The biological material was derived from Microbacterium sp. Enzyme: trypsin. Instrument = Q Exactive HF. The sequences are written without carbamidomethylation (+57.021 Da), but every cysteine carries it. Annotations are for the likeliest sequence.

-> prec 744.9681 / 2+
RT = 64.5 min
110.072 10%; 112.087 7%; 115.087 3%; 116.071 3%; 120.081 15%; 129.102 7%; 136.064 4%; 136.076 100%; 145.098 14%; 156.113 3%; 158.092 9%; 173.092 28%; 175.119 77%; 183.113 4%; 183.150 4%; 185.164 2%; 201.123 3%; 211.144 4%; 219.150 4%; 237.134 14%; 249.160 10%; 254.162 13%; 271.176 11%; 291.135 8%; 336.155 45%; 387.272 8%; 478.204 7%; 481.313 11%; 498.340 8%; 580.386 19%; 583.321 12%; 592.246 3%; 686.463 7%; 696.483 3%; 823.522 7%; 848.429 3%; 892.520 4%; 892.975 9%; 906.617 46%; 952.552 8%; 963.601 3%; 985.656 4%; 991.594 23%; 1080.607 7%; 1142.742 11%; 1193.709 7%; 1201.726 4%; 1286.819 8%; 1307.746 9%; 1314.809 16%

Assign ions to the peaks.
y1 +R: 175.119
y4 +PIL: 498.340
y6 +VV: 696.483
y8 +PI: 906.617
y10²⁺ +PR: 580.386
b2 +IS: 201.123
b5 +EPR: 583.321
b8 +PIV: 892.520
b9 +V: 991.594
b11 +PI: 1201.726
b12 +L: 1314.809
y1-NH3: 158.092
y2-NH3: 271.176
y4-NH3: 481.313
y10-NH3: 1142.742
b2-H2O: 183.113
a9: 963.601
a12: 1286.819
internal-PI-CO: 183.150
internal-PI: 211.144
internal-PR: 254.162
R-NH3 immonium: 112.087

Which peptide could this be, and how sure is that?
ISEPRPIVVPILR, almost certain

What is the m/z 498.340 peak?
The peak at m/z 498.340 is the ion y4, which here means the last 4 residues (PILR), charge 1+.

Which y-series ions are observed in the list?
y1, y4, y6, y8 and y10.

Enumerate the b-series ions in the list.
b2, b5, b8, b9, b11 and b12.

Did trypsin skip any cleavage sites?
No site was missed.